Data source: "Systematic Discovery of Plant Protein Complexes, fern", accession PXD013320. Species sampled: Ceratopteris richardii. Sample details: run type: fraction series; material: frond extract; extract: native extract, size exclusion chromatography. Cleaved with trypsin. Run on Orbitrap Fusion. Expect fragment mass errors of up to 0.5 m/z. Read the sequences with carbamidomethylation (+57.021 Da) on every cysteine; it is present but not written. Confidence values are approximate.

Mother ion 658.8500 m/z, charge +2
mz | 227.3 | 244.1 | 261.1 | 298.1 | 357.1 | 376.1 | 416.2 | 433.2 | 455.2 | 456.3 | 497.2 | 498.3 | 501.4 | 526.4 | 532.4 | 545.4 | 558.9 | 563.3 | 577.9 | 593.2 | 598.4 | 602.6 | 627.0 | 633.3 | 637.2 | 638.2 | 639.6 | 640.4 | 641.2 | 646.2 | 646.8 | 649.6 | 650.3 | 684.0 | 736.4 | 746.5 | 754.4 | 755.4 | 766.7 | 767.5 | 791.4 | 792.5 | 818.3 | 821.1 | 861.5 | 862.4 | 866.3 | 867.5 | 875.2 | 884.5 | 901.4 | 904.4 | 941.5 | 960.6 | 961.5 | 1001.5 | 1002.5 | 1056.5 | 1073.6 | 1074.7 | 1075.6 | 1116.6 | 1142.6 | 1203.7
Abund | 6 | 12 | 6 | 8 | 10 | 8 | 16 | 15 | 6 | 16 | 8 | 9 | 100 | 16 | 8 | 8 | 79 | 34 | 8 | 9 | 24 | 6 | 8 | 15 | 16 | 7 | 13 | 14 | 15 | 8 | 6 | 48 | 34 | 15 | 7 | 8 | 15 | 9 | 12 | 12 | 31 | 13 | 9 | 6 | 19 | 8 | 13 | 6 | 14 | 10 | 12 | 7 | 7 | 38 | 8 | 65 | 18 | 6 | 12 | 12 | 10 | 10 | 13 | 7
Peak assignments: 416.2 -> y4, 563.3 -> y5, 791.4 -> y7, 904.4 -> y8, 1001.5 -> y9, 501.4 -> y9 2+, 1116.6 -> y10, 558.9 -> y10 2+, 1203.7 -> y11, 602.6 -> y11 2+, 526.4 -> b5, 754.4 -> b7, 901.4 -> b8, 1142.6 -> b11, 545.4 -> y5-H2O, 298.1 -> b3-H2O, 637.2 -> b6-H2O, 736.4 -> b7-H2O, 941.5 -> b9-NH3, 498.3 -> a5, 649.6 -> prec-H2O 2+, 638.2 -> b6-H2O M+1, 755.4 -> b7 M+1, 792.5 -> y7 M+1, 1002.5 -> y9 M+1
Assignment: LSDPIEVM[+15.9949]GALR
Estimated confidence: very strong, 99%
Modified residues: oxidation on M8
Formula: C56H97N15O19S
Bond coverage: 8 of 11
Neutral mass: 1315.685 Da
Residues whose order the peaks leave open: E6-V7, G9-L11